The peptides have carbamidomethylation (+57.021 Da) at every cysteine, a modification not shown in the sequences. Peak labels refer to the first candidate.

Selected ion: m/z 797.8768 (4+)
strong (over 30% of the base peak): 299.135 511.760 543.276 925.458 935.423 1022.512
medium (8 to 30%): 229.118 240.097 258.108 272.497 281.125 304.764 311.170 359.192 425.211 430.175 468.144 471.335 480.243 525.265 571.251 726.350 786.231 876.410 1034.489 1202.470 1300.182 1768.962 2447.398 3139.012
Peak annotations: 359.192 y3 +PDK; 543.276 y5 +PS; 925.458 y9; 1022.512 y10 +P; 511.760 y10^2+; 726.350 y14^2+; 311.170 b3 +NPV; 425.211 b4 +N; 935.423 b8; 1034.489 b9 +V; 525.265 y5-H2O; 571.251 b5-NH3; 229.118 internal-EV; 240.097 internal-EQ-H2O; 258.108 internal-EQ; 281.125 internal-PSN-H2O; 299.135 internal-PSN; 430.175 internal-PSNM; 480.243 internal-PPGVE
Leading candidate: NPVNYFAEVEQLAFDPSNMPPGVEPSPDK, probability 90%
Calculated monoisotopic mass: 3187.4808 Da
Mass error: -0.9 ppm
Matched intensity: 79%
Bonds covered: 9 of 28
Protein match: Catalase (CAT, A0A671V6X8)
Residues: 310-338
Neutral mass: 3187.478 Da
Order not fixed by the main ion series: N1-V3, Y5-E8, E10-D15, P16-M19, P21-E24, P25-S26, P27-K29

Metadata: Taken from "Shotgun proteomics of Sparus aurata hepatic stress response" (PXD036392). Organism of origin: Sparus aurata. Digestion protease: trypsin. Which instrument? Q Exactive.